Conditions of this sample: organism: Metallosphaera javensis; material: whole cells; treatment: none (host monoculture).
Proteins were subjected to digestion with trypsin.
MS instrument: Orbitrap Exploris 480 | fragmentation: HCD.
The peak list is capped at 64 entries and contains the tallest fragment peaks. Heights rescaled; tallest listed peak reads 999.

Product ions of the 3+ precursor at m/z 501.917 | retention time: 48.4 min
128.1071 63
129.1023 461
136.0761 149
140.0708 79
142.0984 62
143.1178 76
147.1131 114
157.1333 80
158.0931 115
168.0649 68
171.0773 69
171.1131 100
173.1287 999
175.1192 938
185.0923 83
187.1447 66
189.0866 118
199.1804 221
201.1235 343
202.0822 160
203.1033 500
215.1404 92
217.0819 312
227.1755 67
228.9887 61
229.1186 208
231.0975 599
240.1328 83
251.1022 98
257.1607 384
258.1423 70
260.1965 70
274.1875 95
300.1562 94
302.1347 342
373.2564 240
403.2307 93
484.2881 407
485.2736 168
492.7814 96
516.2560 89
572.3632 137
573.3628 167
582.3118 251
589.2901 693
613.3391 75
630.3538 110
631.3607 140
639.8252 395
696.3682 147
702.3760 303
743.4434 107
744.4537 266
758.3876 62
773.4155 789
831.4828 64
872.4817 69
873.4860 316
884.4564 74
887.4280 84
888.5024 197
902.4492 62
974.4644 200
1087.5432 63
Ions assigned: 129.1023: y_1-H2O; 147.1131: y_1; 173.1287: a_2; 201.1235: b_2; 516.2560: y_4; 758.3876: y_6; 887.4280: y_7; 974.4644: y_8; 1087.5432: y_9
Top candidate: SITDLSEELHMTK - 0.90
Formula: C63H106N16O24S
Explained intensity: 18%
Bond coverage: 7 of 12
Neutral mass: 1502.729 Da